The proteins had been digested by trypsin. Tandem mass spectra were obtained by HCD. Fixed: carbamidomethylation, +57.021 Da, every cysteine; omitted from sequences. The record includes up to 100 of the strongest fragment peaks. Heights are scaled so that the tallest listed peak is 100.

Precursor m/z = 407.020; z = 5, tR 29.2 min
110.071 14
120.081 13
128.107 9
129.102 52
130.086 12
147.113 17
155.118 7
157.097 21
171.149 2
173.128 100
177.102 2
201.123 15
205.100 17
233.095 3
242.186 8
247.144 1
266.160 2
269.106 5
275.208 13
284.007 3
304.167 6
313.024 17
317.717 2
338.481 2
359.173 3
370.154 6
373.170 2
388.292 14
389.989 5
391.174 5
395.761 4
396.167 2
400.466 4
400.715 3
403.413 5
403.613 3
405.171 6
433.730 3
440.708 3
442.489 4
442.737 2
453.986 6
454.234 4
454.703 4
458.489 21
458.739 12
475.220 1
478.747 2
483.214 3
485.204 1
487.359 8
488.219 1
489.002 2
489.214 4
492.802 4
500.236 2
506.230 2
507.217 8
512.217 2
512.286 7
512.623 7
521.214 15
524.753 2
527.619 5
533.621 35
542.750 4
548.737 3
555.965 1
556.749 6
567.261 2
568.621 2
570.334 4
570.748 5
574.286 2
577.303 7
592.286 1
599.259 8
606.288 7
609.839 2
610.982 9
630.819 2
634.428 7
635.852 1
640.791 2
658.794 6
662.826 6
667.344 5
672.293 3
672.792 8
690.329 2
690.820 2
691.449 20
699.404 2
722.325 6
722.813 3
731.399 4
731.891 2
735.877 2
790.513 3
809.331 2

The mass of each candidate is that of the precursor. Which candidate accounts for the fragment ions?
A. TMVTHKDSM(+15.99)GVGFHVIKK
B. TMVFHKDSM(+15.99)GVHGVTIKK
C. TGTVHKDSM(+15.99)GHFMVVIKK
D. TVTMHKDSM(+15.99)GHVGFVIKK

Answer: D

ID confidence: 0.90
Ion assignments: 110.071 (Imm-H) | 120.081 (Imm-F) | 129.102 (y1-H2O) | 130.086 (y1-NH3) | 147.113 (y1) | 157.097 (int VG) | 173.128 (a2) | 201.123 (b2) | 205.100 (int TM-CO) | 233.095 (int TM) | 242.186 (int IK) | 247.144 (int FV) | 266.160 (int HK) | 269.106 (int MH) | 275.208 (y2) | 304.167 (int VGF) | 317.717 (y5++) | 370.154 (int TMH) | 388.292 (y3) | 395.761 (y7++) | 403.413 (precursor-H2O^5) | 403.613 (precursor-NH3^5) | 487.359 (y4) | 492.802 (y9++) | 533.621 (y14+++) | 577.303 (y15+++) | 609.839 (y11++) | 610.982 (y16+++) | 634.428 (y5) | 667.344 (y12++) | 691.449 (y6) | 731.399 (y13++) | 790.513 (y7)